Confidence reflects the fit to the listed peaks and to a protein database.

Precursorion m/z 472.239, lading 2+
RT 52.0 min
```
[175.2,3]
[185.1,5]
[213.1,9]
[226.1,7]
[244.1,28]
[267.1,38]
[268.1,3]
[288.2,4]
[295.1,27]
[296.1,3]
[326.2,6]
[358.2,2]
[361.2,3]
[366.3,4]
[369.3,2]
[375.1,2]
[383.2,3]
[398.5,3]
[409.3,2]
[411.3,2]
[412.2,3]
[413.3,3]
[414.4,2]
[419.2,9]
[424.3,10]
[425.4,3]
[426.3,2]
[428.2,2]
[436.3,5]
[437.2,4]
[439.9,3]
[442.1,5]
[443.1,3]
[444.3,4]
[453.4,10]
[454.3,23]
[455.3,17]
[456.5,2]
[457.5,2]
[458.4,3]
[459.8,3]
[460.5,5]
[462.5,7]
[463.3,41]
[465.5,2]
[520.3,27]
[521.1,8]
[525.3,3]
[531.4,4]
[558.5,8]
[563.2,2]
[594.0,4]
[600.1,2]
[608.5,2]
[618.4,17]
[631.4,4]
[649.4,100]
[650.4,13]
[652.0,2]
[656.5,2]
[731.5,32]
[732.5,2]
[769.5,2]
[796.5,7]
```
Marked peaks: 175.2 [y1]; 288.2 [y2]; 419.2 [y3]; 520.3 [y4]; 649.4 [y5]; 796.5 [y6]; 295.1 [b2]; 424.3 [b3]; 525.3 [b4]; 769.5 [b6]; 631.4 [y5-H2O]; 267.1 [a2]; 463.3 [p-H2O++]; 425.4 [b3 isotope]; 650.4 [y5 isotope]
Putative IDs:
* FFETMLR (prob. 99%)
Bond coverage: 6 of 6; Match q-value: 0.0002; Order taken from the database: none

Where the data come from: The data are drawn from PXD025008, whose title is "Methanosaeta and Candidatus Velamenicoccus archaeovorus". The protease used was trypsin. Measured on LTQ Orbitrap Velos (CID). Expect fragment mass errors of up to 0.5 m/z.